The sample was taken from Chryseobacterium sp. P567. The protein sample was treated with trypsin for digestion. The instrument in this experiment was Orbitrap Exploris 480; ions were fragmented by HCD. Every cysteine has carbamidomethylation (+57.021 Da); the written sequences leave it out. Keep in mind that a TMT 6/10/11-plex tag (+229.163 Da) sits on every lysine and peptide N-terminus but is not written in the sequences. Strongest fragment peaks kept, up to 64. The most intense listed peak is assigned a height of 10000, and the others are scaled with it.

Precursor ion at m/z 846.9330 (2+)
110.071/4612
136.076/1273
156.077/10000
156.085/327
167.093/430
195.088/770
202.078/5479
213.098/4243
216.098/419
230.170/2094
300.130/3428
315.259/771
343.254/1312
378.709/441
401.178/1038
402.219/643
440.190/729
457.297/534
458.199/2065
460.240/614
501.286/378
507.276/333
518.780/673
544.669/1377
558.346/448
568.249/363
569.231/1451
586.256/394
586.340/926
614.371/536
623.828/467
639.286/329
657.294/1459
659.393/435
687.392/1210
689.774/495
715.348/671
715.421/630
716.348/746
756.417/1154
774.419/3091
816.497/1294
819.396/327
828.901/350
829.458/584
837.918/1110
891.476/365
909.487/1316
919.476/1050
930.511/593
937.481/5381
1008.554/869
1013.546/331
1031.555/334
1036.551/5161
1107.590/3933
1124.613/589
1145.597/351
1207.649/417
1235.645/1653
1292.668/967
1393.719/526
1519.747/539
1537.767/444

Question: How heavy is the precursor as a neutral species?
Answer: Multiplying (m/z − 1.00728) by 2 gives a neutral mass of 1691.851 Da.

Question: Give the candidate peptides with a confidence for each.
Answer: INETSYVAQGTSGH
Confidence in the match: 90%
Alternative assignments: none close

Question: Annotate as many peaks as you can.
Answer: 110.07 (immonium H), 136.08 (immonium Y), 156.08 (y1), 195.09 (y2-H2O), 213.10 (y2), 230.17 (intact tag), 300.13 (y3), 315.26 (a1), 343.25 (b1), 401.18 (y4), 440.19 (y5-H2O), 457.30 (b2), 458.20 (y5), 558.35 (a3), 568.25 (y6-H2O), 569.23 (y6-NH3), 586.26 (y6), 586.34 (b3), 639.29 (y7-H2O), 657.29 (y7), 659.39 (a4), 687.39 (b4), 774.42 (b5), 837.92 (parent-H2O(2+)), 909.49 (a6), 919.48 (b6-H2O), 937.48 (b6), 1008.55 (a7), 1036.55 (b7), 1107.59 (b8), 1207.65 (a9), 1235.65 (b9), 1292.67 (b10), 1393.72 (b11), 1519.75 (b13-H2O), 1537.77 (b13)

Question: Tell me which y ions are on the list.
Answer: y1, y2, y3, y4, y5, y6 and y7.